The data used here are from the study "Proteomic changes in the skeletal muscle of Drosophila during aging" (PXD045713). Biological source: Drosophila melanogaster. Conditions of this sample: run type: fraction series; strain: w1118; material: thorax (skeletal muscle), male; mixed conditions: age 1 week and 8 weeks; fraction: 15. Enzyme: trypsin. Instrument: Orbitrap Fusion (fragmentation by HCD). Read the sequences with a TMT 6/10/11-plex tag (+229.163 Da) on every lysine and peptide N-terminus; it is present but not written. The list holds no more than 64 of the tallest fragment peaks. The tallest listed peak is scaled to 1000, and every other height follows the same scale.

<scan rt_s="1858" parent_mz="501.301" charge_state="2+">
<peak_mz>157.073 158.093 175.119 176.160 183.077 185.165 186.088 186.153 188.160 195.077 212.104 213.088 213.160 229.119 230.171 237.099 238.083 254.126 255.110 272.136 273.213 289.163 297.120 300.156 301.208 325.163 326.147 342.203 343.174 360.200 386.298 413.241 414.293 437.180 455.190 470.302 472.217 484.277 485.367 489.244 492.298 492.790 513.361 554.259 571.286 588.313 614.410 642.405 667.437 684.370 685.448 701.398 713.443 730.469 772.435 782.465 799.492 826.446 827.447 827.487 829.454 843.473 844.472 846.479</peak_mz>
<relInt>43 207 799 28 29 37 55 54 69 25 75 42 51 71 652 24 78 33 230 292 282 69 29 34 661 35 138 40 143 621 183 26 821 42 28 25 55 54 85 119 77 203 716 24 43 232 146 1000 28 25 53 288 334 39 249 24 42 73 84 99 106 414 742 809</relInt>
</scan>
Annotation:
175.119: y(1)+
289.163: y(2)+
360.200: y(3)+
489.244: y(4)+
588.313: y(5)+
701.398: y(6)+
301.208: b(1)+
414.293: b(2)+
513.361: b(3)+
642.405: b(4)+
713.443: b(5)+
827.487: b(6)+
158.093: y(1)-NH3+
272.136: y(2)-NH3+
343.174: y(3)-NH3+
472.217: y(4)-NH3+
571.286: y(5)-NH3+
684.370: y(6)-NH3+
273.213: a(1)+
386.298: a(2)+
485.367: a(3)+
614.410: a(4)+
685.448: a(5)+
799.492: a(6)+
492.298: parent-H2O++
492.790: parent-NH3++
185.165: IV-CO internal
186.088: AN internal
213.160: IV internal
229.119: VE internal
300.156: VEA internal
342.203: IVE internal
413.241: IVEA internal
230.171: cleaved tag
Call: AIVEANR, very high
Cleavages seen: 6 of 6
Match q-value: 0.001
Protein's organism: Drosophila melanogaster